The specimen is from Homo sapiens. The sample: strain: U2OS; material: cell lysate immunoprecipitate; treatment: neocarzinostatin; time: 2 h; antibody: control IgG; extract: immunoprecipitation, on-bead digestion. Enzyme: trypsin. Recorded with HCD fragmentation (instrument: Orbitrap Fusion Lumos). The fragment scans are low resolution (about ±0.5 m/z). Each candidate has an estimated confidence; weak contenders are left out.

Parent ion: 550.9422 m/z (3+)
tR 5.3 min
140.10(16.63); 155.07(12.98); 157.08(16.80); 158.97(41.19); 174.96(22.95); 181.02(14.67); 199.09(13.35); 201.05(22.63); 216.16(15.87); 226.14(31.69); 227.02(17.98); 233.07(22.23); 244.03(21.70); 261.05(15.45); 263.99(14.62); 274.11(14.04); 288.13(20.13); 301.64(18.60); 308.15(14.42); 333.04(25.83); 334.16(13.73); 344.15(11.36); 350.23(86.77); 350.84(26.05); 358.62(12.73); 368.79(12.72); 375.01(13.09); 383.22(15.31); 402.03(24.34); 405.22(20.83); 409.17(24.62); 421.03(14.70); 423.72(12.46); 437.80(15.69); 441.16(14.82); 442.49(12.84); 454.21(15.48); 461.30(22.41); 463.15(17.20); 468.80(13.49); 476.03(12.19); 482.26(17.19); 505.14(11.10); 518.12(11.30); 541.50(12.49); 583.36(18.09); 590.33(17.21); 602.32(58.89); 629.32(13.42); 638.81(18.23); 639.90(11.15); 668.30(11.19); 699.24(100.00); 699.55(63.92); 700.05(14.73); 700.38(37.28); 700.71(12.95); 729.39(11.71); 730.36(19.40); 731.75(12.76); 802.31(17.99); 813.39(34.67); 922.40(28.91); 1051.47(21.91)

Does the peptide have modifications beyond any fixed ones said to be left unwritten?
Negative.

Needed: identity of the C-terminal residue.
Arginine [R].

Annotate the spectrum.
922.40 = y9 | 333.04 = y3 | 174.96 = y1 | 461.30 = y4 | 233.07 = a2 | 1051.47 = y10 | 638.81 = y12^2+ | 590.33 = y11^2+ | 157.08 = y1-18 | 261.05 = b2 | 375.01 = b3 | 729.39 = b6

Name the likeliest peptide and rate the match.
MENPKESSSSLKTGR [99%]

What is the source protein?
General transcription factor 3C polypeptide 1 (GTF3C1, Q12789), residues 586 to 600.